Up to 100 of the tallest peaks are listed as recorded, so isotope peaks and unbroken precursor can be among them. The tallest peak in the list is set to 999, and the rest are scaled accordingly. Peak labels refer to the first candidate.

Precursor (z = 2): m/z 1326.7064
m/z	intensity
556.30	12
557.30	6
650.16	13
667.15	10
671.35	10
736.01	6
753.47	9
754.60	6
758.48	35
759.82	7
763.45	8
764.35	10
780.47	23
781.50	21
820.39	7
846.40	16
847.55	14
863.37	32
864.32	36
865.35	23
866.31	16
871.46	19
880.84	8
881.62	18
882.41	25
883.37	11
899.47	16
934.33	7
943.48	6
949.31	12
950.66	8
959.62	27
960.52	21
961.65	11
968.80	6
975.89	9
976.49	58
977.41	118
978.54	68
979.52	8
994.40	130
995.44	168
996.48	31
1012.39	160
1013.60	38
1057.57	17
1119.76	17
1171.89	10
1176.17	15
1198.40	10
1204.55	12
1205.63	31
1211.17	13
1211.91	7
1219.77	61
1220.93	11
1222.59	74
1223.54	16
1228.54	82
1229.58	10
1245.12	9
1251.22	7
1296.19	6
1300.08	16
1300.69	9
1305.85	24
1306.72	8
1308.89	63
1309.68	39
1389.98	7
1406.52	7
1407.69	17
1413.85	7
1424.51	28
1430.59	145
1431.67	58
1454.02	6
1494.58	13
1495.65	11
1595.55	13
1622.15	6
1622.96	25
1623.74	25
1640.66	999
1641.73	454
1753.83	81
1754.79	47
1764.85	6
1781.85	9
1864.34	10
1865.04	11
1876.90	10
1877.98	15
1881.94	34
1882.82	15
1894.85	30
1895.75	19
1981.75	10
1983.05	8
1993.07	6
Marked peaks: 1640.66: y15 | 1641.73: y15 iso1 | 995.44: b9-NH3 | 1012.39: b9 | 1430.59: y13 | 994.40: b9-H2O | 1228.54: y11 | 1753.83: y16 | 1222.59: b11 | 1219.77: y22²⁺ | 1431.67: y13 iso1 | 1754.79: y16 iso1 | 758.48: y7 | 1881.94: y17 | 1205.63: b11-NH3 | 996.48: b9-NH3 iso1 | 1894.85: b17 | 1424.51: b13 | 882.41: b8-NH3 | 1895.75: b17 iso1 | 1223.54: b11 iso1 | 1882.82: y17 iso1 | 883.37: b8-NH3 iso1 | 1229.58: y11 iso1
Best hit: TLSLNNQQIPITTGNWISDLQPAK
Match probability: 0.99
Mods: none
Calculated monoisotopic mass: 2651.3919 Da
Backbone bonds with an ion: 7 of 23

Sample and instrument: The study covers Bathymodiolus thermophilus and Bathymodiolus azoricus. Recorded for this sample: material: gill tissue. Cleaved with trypsin. Expect fragment mass errors of up to 0.5 m/z.